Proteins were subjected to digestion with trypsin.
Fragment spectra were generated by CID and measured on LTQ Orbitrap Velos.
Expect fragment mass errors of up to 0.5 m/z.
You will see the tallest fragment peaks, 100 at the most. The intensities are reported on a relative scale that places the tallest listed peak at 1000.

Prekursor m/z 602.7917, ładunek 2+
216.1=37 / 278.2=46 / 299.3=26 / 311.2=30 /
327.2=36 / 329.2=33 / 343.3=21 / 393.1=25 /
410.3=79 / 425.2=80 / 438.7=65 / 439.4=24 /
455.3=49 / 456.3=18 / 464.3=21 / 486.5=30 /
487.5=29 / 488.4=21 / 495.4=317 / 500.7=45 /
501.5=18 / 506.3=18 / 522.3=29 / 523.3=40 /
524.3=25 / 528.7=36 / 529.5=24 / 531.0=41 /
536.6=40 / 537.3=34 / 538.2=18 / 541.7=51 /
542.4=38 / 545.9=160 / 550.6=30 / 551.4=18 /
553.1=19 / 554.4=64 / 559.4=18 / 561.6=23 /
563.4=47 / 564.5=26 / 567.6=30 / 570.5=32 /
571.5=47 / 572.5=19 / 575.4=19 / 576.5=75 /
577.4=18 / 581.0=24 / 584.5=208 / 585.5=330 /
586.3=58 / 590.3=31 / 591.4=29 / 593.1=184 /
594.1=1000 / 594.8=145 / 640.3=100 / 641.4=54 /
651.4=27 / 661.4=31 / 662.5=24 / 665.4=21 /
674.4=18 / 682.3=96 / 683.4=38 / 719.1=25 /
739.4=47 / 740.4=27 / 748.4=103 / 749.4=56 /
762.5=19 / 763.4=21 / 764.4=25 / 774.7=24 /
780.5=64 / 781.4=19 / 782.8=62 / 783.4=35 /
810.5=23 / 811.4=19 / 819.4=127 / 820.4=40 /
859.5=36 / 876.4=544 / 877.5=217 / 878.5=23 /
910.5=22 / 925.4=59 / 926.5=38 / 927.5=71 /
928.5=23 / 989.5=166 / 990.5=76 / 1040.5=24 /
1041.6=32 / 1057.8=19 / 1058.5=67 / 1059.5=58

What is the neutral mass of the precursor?
1203.569 Da [(m/z − 1.00728) × 2].

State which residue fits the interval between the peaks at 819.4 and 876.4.
With a residue mass of 57.0, glycine (G) matches the gap of 57.0.

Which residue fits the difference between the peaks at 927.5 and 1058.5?
The gap equals 131.0 and corresponds to methionine (M), which has a residue mass of 131.0.

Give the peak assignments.
278.2 is y2; 425.2 is y3; 554.4 is y4; 682.3 is y5; 819.4 is y6; 876.4 is y7; 989.5 is y8; 495.4 is y8²⁺; 545.9 is y9²⁺; 216.1 is b2; 329.2 is b3; 523.3 is b5; 651.4 is b6; 927.5 is b8; 1058.5 is b9; 665.4 is y5-NH3; 311.2 is b3-H2O; 506.3 is b5-NH3; 763.4 is b7-NH3; 910.5 is b8-NH3; 1040.5 is b9-H2O; 1041.6 is b9-NH3; 594.1 is precursor-H2O²⁺; 683.4 is y5 13C; 820.4 is y6 13C; 877.5 is y7 13C; 928.5 is b8 13C; 990.5 is y8 13C

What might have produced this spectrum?
1. NTLGHQEFMK 99%

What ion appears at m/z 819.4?
The annotation at m/z 819.4 is y6, which stands for the last 6 residues (HQEFMK), charge 1+.

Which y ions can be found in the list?
y2, y3, y4, y5, y6, y7, y8 and y9.

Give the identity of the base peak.
The signal at m/z 594.1 is annotated precursor-H2O²⁺: the whole peptide after loss of water.